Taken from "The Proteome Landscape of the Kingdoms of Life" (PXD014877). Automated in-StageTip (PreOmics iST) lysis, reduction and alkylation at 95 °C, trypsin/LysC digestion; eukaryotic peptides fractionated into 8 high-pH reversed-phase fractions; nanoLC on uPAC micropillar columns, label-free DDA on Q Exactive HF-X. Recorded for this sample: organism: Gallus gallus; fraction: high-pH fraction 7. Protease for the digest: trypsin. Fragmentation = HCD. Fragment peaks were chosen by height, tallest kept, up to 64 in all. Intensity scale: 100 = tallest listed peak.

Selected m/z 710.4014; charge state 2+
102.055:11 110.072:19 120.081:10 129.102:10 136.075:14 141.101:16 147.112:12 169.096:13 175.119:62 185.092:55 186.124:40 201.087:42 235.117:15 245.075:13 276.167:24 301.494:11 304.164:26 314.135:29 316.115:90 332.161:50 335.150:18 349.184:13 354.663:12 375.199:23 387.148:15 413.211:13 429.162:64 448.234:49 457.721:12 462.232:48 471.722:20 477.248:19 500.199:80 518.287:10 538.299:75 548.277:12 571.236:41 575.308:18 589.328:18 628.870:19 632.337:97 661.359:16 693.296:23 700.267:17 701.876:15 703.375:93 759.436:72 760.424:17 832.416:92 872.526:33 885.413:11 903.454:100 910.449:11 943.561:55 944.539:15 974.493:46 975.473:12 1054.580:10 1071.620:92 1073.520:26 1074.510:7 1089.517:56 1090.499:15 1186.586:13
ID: YK[Carbamidomethyl]QAIGIALETR (confidence 75%)
Measured neutral mass: 1418.788 Da
Peak annotations: y1 (175.119), y2 (276.167), y4 (518.287), y5 (589.328), y7 (759.436), y8 (872.526), y9 (943.561), y10 (1071.620), y11++ (628.870), b2 (349.184), b3 (477.248), b4 (548.277), b5 (661.359), y10-NH3 (1054.580), b2-NH3 (332.161), p-NH3++ (701.876), E immonium (102.055), Y immonium (136.075)